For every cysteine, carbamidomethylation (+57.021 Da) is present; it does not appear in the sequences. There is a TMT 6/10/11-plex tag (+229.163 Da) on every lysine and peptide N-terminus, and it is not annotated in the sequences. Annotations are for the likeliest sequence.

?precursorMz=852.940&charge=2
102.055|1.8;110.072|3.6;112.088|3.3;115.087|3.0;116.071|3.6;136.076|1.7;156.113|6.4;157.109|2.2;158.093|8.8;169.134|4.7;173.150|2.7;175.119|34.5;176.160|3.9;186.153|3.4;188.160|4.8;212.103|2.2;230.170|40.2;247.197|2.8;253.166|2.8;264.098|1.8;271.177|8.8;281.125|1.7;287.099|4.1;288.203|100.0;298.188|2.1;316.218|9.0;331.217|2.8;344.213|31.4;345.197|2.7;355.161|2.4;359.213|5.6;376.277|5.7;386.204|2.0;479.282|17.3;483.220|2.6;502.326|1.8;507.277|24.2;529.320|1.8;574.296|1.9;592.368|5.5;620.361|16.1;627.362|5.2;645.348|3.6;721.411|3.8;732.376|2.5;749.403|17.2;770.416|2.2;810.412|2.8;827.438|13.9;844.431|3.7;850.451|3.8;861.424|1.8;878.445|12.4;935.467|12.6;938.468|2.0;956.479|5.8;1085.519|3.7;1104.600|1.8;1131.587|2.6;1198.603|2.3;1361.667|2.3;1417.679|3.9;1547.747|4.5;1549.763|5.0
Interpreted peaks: 102.055 = immonium E | 112.088 = immonium R-NH3 | 136.076 = immonium Y | 157.109 = y1-H2O+ | 158.093 = y1-NH3+ | 175.119 = y1+ | 230.170 = cleaved tag | 271.177 = y2-NH3+ | 287.099 = int. GND | 288.203 = y2+ | 316.218 = a1+ | 344.213 = b1+ | 386.204 = y3-NH3+ | 479.282 = a2+ | 483.220 = int. PVGND | 507.277 = b2+ | 574.296 = y5+ | 592.368 = a3+ | 620.361 = b3+ | 721.411 = a4+ | 732.376 = b4-NH3+ | 749.403 = b4+ | 770.416 = y7+ | 810.412 = y8-NH3+ | 827.438 = y8+ | 844.431 = prec-NH3++ | 850.451 = a5+ | 861.424 = b5-NH3+ | 878.445 = b5+ | 935.467 = b6+ | 938.468 = y9-H2O+ | 956.479 = y9+ | 1085.519 = y10+ | 1131.587 = b8+ | 1198.603 = y11+ | 1361.667 = y12+ | 1417.679 = b11+
Matches:
#1 NYLEEGPVGNDIR, probability 99%
Intensity explained: 82% | Cleavages seen: 9 of 12 | From protein: AMP deaminase 1 (Ampd1, Q3V1D3) | Location: 702-714

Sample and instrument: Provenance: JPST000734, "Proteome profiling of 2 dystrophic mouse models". The sample was sourced from Mus musculus. The sample: strain: C57BL/6 background; material: tibialis anterior muscle; health: mixed: healthy and Duchenne muscular dystrophy models; time: 16 weeks of age; multiplexed genotypes: wild type, mdx, mdx52 (3 mice each); fraction: IEF fraction 25. Enzymatic digestion was performed using trypsin. Spectra were acquired by HCD fragmentation; the instrument was Q Exactive.